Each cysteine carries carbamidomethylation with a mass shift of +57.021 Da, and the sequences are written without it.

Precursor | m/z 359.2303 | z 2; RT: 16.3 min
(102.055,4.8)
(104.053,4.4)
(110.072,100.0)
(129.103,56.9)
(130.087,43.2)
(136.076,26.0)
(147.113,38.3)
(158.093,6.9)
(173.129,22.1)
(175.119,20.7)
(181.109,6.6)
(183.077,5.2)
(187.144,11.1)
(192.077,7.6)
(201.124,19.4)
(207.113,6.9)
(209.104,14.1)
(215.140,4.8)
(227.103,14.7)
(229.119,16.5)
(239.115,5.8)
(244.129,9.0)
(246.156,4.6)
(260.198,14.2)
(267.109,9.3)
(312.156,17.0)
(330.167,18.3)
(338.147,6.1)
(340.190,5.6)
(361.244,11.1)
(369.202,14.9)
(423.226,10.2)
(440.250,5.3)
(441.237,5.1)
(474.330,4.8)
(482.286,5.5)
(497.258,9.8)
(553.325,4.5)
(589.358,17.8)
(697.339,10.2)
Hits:
* AITATLK 30%
* TAALTIK 25%
Peak identities under the best match:
mz,ion
129.103,y1-H2O
130.087,y1-NH3
147.113,y1
260.198,y2
361.244,y3
440.250,b5-H2O
553.325,b6-H2O

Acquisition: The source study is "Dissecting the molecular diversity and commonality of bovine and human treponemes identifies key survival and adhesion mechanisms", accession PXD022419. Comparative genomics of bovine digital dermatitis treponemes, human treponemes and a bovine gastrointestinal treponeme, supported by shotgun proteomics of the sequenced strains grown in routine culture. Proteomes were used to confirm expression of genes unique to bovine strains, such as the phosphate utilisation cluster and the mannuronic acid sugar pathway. Conditions of this sample: material: cell pellet. Proteins were digested with trypsin. MS/MS acquired on Q Exactive.